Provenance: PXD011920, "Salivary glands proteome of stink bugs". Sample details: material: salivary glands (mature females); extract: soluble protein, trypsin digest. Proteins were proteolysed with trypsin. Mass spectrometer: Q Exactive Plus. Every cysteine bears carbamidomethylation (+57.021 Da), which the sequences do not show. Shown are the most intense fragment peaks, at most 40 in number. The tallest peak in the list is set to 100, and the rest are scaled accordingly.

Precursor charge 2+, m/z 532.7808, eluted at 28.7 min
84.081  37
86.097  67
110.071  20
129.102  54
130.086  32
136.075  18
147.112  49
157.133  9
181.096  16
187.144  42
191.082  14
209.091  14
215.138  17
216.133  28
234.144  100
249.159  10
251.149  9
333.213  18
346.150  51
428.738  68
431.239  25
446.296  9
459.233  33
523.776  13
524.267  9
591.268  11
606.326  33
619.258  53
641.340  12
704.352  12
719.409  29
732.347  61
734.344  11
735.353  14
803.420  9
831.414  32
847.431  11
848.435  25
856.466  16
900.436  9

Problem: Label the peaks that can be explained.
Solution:
  147.11 y1
  234.14 y2
  333.21 y3
  446.30 y4
  606.33 y5
  719.41 y6
  856.47 y7
  428.74 y7²⁺
  209.09 b2
  346.15 b3
  459.23 b4
  619.26 b5
  732.35 b6
  831.41 b7
  129.10 y1-H2O
  130.09 y1-NH3
  216.13 y2-H2O
  215.14 y4-NH3²⁺
  191.08 b2-H2O
  900.44 b8-H2O
  181.10 a2
  431.24 a4
  591.27 a5
  704.35 a6
  803.42 a7
  523.78 prec-H2O²⁺
  524.27 prec-NH3²⁺
  251.15 int(HL)
  84.08 imm. K-NH3
  86.10 imm. L/I
  110.07 imm. H

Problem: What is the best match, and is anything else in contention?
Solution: (pyro)-QPHLCLVSK - secure, 99%

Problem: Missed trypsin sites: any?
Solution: No missed cleavages.

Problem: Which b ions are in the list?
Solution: b2, b3, b4, b5, b6 and b7.

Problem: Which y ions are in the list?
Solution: y1, y2, y3, y4, y5, y6 and y7.

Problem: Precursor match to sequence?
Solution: Theoretical m/z = 532.7815, thus error = -1.3 ppm.